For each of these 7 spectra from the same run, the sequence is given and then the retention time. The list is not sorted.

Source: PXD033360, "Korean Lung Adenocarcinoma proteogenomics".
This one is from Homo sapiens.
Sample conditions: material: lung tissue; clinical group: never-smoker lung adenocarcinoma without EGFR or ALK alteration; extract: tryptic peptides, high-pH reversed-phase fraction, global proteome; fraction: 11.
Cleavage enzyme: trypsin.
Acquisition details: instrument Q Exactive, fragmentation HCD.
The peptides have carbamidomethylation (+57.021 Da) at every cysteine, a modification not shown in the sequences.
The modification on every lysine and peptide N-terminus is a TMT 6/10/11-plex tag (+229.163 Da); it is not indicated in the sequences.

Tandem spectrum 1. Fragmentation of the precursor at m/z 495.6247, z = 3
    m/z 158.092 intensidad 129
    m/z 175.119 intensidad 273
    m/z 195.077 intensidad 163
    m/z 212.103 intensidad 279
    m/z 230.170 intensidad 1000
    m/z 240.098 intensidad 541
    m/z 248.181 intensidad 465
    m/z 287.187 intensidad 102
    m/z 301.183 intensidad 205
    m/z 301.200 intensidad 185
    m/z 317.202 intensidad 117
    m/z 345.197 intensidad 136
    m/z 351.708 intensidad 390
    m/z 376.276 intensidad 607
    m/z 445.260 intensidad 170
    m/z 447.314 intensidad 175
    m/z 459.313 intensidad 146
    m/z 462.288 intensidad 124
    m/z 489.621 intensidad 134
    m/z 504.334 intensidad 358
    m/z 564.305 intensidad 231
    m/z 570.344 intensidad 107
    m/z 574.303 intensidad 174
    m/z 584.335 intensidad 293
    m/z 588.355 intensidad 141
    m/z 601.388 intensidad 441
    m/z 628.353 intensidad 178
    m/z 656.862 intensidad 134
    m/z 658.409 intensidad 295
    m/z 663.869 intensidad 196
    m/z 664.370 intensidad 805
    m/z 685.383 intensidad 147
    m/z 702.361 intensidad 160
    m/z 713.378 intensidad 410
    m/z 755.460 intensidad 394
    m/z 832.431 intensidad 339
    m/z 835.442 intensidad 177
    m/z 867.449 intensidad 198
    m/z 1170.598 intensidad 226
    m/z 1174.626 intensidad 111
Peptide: SQREPGPGAK 99%
Explained peaks: internal-GPG = 212.103, intact tag = 230.170, b3^2 = 301.183, y4^2 = 301.200, b1 = 317.202, y1 = 376.276, b2 = 445.260, y2 = 447.314, precursor-H2O^3 = 489.621, y3 = 504.334, b3-NH3 = 584.335, y4 = 601.388, y5 = 658.409, b4-NH3 = 713.378, y6 = 755.460, b6-NH3 = 867.449
Retention time: 73.7 min

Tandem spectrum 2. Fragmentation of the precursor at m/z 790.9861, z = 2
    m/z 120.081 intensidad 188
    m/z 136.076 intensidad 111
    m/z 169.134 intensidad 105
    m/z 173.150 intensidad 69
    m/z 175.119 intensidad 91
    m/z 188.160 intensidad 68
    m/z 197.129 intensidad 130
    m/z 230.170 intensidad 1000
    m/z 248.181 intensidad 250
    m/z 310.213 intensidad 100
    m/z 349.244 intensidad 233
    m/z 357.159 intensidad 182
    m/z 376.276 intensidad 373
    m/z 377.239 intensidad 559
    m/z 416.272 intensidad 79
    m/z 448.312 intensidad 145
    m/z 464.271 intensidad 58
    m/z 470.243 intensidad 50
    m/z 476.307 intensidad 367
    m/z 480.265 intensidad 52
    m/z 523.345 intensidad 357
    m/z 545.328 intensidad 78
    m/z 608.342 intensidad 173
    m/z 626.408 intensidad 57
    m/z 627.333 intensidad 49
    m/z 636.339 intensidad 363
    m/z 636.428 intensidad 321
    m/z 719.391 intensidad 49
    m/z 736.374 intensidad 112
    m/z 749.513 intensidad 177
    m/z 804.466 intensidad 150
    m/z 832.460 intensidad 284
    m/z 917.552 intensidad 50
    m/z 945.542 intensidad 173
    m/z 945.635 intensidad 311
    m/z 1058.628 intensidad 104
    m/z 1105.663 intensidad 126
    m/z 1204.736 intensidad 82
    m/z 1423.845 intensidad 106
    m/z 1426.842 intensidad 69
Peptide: FVCPVILFK 99%
Explained peaks: F immonium = 120.081, internal-PV-CO = 169.134, internal-PV = 197.129, intact tag = 230.170, internal-PVI = 310.213, a1 = 349.244, internal-VCP = 357.159, y1 = 376.276, b1 = 377.239, a2 = 448.312, internal-CPVI = 470.243, b2 = 476.307, y2 = 523.345, a3 = 608.342, b3 = 636.339, y3 = 636.428, y4 = 749.513, a5 = 804.466, b5 = 832.460, a6 = 917.552, b6 = 945.542, y6 = 945.635, b7 = 1058.628, y7 = 1105.663, y8 = 1204.736
Retention time: 173.2 min

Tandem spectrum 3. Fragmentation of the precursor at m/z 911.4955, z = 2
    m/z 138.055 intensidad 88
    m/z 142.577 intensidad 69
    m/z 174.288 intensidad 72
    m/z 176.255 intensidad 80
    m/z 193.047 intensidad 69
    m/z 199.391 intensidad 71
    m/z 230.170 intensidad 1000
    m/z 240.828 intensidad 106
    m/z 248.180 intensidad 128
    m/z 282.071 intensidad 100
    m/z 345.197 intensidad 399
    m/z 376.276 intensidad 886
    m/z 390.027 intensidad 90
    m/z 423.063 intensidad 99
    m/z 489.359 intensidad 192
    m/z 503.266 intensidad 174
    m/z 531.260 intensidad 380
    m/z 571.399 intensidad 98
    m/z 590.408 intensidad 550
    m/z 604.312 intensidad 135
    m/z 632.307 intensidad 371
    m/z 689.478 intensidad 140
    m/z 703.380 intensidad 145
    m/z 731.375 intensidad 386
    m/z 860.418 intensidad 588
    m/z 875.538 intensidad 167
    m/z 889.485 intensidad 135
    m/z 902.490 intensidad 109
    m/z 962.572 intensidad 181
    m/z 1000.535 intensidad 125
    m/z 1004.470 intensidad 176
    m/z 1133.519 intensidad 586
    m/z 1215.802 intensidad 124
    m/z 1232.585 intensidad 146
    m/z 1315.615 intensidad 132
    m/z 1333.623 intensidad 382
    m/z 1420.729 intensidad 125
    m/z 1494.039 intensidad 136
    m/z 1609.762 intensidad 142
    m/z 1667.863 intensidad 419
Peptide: DGETVESGEVTIK 99%
Explained peaks: intact tag = 230.170, b1 = 345.197, y1 = 376.276, y2 = 489.359, a3 = 503.266, b3 = 531.260, y3 = 590.408, a4 = 604.312, b4 = 632.307, y4 = 689.478, a5 = 703.380, b5 = 731.375, b6 = 860.418, y6 = 875.538, precursor-H2O^2 = 902.490, y7 = 962.572, b8 = 1004.470, b9 = 1133.519, b10 = 1232.585, b11-H2O = 1315.615, b11 = 1333.623
Retention time: 124.7 min

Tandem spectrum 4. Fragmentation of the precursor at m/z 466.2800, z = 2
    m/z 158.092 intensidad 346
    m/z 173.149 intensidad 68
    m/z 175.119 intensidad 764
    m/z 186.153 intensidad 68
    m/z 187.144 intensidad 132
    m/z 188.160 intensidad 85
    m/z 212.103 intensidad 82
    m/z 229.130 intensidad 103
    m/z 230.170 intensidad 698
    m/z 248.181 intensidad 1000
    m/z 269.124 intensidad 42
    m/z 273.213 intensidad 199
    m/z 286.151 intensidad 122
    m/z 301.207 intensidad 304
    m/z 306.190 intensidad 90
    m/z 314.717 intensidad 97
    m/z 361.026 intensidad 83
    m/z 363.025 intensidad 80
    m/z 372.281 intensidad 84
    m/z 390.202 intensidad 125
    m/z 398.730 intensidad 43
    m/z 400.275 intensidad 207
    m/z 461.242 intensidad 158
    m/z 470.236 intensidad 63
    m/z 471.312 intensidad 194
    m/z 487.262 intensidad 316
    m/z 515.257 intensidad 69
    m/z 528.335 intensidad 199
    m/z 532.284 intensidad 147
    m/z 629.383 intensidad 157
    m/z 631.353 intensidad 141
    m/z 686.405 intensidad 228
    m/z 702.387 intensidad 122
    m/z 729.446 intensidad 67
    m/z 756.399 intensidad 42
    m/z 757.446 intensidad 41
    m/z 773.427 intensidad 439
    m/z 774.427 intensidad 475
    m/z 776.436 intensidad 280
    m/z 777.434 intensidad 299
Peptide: AVAGTGAR 99%
Explained peaks: y1-NH3 = 158.092, y1 = 175.119, y2-NH3 = 229.130, intact tag = 230.170, a1 = 273.213, y3-NH3 = 286.151, b1 = 301.207, a2 = 372.281, b2 = 400.275, y5 = 461.242, b3 = 471.312, y6-NH3 = 515.257, b4 = 528.335, y6 = 532.284, b5 = 629.383, y7 = 631.353, b6 = 686.405, a7 = 729.446, b7 = 757.446
Retention time: 71.7 min

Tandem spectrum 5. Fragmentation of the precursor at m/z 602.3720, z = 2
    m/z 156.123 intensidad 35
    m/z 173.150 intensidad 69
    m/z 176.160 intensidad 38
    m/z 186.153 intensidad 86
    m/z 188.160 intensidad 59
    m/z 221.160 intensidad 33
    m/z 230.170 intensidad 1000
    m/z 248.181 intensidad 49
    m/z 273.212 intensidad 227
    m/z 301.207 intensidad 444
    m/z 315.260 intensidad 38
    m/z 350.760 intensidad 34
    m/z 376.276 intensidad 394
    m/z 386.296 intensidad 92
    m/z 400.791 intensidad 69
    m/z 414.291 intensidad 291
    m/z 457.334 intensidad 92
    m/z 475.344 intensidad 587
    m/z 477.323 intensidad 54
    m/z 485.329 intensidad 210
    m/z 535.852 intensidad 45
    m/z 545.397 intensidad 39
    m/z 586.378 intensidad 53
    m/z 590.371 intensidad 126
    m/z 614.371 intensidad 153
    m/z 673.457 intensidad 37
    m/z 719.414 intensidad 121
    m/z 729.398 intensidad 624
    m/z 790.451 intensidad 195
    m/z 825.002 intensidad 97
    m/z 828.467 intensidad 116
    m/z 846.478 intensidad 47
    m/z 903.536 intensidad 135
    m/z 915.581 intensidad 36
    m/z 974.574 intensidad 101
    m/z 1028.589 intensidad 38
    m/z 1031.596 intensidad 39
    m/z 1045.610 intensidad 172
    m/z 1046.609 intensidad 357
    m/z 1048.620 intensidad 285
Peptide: ALAEDVK 99%
Explained peaks: intact tag = 230.170, a1 = 273.212, b1 = 301.207, y1 = 376.276, a2 = 386.296, b2 = 414.291, a3 = 457.334, y2 = 475.344, b3 = 485.329, a4 = 586.378, y3 = 590.371, b4 = 614.371, y4 = 719.414, b5 = 729.398, y5 = 790.451, b6 = 828.467, y6 = 903.536
Retention time: 115.2 min

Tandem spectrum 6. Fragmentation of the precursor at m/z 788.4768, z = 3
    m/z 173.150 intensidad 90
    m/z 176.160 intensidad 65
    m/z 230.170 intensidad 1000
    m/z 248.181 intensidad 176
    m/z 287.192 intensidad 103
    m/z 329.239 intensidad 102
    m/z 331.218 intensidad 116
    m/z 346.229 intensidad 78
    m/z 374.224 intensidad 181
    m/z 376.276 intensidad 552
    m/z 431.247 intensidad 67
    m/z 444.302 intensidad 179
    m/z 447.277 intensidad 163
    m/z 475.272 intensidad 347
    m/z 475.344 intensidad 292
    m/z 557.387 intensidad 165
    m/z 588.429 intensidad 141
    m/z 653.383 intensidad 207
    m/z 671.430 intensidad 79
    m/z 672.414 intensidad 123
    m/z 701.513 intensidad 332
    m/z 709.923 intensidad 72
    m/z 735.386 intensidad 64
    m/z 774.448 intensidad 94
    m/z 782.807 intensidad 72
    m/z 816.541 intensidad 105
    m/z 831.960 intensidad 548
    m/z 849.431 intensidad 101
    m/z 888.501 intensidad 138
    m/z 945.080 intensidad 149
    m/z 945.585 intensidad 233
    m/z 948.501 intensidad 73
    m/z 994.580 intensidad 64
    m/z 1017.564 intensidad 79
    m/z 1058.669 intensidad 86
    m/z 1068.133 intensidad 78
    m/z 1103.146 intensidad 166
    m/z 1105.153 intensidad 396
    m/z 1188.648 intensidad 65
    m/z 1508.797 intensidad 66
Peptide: GSTPYGGVKLEDLIVK 99%
Explained peaks: intact tag = 230.170, b1 = 287.192, a2 = 346.229, b2 = 374.224, y1 = 376.276, a3 = 447.277, b3 = 475.272, y2 = 475.344, y3 = 588.429, b9^2 = 653.383, y4 = 701.513, b10^2 = 709.923, b5 = 735.386, b11^2 = 774.448, precursor-NH3^3 = 782.807, y5 = 816.541, b12^2 = 831.960, b7 = 849.431, b13^2 = 888.501, y13^2 = 945.080, y6 = 945.585, b8 = 948.501, b15^2 = 994.580, y7 = 1058.669
Retention time: 157.2 min

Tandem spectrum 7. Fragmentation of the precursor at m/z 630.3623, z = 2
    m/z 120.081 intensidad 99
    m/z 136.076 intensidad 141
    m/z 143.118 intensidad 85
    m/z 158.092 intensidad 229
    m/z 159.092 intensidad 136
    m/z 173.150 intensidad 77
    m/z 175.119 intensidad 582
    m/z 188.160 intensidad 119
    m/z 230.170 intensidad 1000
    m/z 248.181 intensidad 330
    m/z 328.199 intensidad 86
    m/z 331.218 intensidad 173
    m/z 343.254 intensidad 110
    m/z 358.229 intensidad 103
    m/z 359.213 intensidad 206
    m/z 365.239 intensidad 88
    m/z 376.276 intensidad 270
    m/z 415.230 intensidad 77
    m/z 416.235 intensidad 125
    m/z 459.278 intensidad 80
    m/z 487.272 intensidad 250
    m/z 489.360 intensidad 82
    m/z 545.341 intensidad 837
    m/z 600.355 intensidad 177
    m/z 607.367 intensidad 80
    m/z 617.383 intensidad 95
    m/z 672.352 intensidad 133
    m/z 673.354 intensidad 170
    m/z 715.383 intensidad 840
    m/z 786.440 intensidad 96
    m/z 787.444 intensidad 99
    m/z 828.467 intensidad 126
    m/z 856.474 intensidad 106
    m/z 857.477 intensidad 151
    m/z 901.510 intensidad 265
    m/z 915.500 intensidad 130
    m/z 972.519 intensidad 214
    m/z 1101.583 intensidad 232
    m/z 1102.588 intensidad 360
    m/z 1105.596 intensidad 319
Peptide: EGALDLSGLR 99%
Explained peaks: y1-NH3 = 158.092, y1 = 175.119, intact tag = 230.170, y3-NH3 = 328.199, a1 = 331.218, b1 = 359.213, y4-NH3 = 415.230, b2 = 416.235, a3 = 459.278, b3 = 487.272, y5 = 545.341, b4 = 600.355, b5 = 715.383, b6 = 828.467, y9 = 901.510, b7 = 915.500, b8 = 972.519
Retention time: 143.4 min